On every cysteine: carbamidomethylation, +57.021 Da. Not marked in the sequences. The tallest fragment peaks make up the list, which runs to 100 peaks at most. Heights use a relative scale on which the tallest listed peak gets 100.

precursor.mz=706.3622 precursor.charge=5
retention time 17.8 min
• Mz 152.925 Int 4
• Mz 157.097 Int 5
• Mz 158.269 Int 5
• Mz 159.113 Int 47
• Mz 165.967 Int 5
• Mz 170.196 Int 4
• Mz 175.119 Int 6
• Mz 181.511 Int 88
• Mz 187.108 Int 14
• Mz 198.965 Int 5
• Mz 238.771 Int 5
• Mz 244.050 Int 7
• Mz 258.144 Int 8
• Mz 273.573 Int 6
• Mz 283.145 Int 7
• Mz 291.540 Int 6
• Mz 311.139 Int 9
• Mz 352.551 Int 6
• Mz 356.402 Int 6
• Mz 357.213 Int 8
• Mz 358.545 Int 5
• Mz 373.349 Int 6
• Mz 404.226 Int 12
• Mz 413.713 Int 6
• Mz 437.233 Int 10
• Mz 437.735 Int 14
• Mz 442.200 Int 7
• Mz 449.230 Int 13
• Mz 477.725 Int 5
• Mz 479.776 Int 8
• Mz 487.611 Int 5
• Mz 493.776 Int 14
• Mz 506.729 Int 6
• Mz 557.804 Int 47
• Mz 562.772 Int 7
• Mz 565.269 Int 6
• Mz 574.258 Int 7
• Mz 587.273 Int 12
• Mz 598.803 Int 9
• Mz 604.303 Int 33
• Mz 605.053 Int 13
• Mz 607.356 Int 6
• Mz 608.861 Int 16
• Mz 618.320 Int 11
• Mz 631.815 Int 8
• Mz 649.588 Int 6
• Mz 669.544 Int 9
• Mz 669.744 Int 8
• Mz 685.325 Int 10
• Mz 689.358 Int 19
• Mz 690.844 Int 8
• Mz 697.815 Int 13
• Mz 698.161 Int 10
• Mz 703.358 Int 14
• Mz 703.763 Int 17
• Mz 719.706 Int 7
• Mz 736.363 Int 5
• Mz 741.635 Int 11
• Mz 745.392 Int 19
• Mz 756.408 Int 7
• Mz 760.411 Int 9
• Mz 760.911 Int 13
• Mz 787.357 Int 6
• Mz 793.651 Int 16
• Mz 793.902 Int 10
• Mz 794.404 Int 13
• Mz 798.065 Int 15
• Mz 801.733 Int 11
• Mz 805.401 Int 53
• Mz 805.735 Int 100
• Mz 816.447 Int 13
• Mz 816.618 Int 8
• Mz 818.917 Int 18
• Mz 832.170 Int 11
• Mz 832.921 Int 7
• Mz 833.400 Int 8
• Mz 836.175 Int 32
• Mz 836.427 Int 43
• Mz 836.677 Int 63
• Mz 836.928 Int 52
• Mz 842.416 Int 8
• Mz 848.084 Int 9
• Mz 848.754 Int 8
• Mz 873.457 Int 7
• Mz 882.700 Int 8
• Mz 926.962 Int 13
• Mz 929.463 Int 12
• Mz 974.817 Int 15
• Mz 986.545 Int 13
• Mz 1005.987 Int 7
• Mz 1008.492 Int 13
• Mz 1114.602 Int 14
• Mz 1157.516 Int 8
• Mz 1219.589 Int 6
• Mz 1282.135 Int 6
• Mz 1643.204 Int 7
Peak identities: [(175.119, "y1 +R"), (404.226, "y4 +AAS"), (618.320, "y6 +VD"), (689.358, "y7 +A"), (413.713, "y8^2+ +H"), (449.230, "y9^2+ +A"), (598.803, "y12^2+ +IAD"), (719.706, "y21^3+"), (805.401, "y23^3+ +PC"), (848.084, "y24^3+ +Q"), (187.108, "b2 +SV"), (258.144, "b3 +A"), (357.213, "b4 +V"), (607.356, "b6 +HL"), (873.457, "b8 +HE"), (437.233, "b8^2+"), (986.545, "b9 +I"), (493.776, "b9^2+"), (1114.602, "b10 +Q"), (557.804, "b10^2+"), (159.113, "a2"), (882.700, "p^4+"), (805.735, "y23^3+ M+1")]
What it could be: {"SVAVHLHEIQPCLSRPSSSVFIADAHAVDAASR": 0.90}
PTMs: only the fixed ones | Calculated mass: 3526.7739 Da | Precursor error: +0.2 ppm | Protein's organism: Chlamydomonas reinhardtii | Precursor neutral mass: 3526.775 Da

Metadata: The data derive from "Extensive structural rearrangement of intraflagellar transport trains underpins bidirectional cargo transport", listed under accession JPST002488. The analysed material came from Chlamydomonas reinhardtii. Recorded for this sample: strain: CC-4422 (dhc1b-3, mt+); genotype: dhc1b-3 temperature-sensitive dynein-2 heavy chain mutant; material: cilia; treatment: 34 °C for 10 hours, in situ DSSO cross-linking; medium: Tris-acetate-phosphate (TAP); extract: DSSO cross-linked peptides, size exclusion chromatography fraction; fraction: SEC A4. enzyme=trypsin. Source instrument: Orbitrap Eclipse.